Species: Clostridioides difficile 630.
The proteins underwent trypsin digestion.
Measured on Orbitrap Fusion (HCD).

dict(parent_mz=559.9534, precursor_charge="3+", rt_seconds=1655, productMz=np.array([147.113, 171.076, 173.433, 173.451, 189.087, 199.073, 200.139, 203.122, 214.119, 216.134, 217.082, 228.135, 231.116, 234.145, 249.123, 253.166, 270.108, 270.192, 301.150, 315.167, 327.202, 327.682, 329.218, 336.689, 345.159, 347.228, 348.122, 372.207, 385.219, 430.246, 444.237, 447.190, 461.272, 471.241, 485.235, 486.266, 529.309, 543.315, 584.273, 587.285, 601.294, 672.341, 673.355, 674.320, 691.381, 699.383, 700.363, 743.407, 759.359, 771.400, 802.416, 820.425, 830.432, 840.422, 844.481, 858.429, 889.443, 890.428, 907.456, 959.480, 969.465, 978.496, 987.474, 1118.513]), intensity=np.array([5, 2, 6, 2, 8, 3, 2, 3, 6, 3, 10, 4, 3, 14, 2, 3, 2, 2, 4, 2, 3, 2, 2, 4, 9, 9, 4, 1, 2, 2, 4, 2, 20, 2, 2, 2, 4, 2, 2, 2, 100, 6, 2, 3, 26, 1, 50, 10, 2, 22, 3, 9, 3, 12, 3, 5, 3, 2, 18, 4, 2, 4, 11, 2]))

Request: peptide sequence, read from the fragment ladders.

Neutral mass 1676.838 Da (precursor m/z 559.9534, 3+).

The y ions, taken from the C-terminus, build up from water plus a proton (19.018):
y1 147.113: +128.095 = K
y2 234.145: +87.032 = S
y3 347.228: +113.083 = L/I
y4 461.272: +114.044 = N
y6 691.381: +230.109 = a gap consistent with E + T, or M + V
y7 820.425: +129.044 = E
y8 907.456: +87.031 = S
y9 978.496: +71.040 = A
The last y ion falls 699.35 short of MH+, which corresponds to residues not identified by this step

b ions in order from the N-terminus, measured from a proton (1.007):
b2 270.192: +269.185 = a gap consistent with L/I + R
b3 385.219: +115.027 = D
b4 486.266: +101.047 = T
b5 601.294: +115.028 = D
b6 700.363: +99.069 = V
b7 771.400: +71.037 = A
b8 858.429: +87.029 = S
b9 987.474: +129.045 = E
b10 1118.513: +131.039 = M

Joining the ladders at b 1118.513 and y 461.272: 99.07 = V

These steps get as far as (269.185 Da)DTDVASEMVNLSK, leaving the gaps open. Leu and Ile weigh the same, so both are written L.

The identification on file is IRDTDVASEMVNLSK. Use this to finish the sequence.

269.185: IR, 269.185 by calculation
The peptide's calculated mass is 1676.840 Da.

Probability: 99%
Explained peaks:
147.113 y1
234.145 y2
347.228 y3
461.272 y4
691.381 y6
820.425 y7
907.456 y8
978.496 y9
270.192 b2
385.219 b3
486.266 b4
601.294 b5
301.150 b5^2+
700.363 b6
771.400 b7
858.429 b8
987.474 b9
1118.513 b10
216.134 y2-18
329.218 y3-18
543.315 y5-17
802.416 y7-18
889.443 y8-18
890.428 y8-17
253.166 b2-17
584.273 b5-17
840.422 b8-18
969.465 b9-18
485.235 b9-18^2+
743.407 a7
830.432 a8
959.480 a9
189.087 internal-DT-28
199.073 internal-DT-18
200.139 internal-NL-28
203.122 internal-MV-28
214.119 internal-VN
217.082 internal-DT
228.135 internal-NL
231.116 internal-MV
315.167 internal-NLS
327.202 internal-VNL
345.159 internal-MVN
348.122 internal-SEM
447.190 internal-SEMV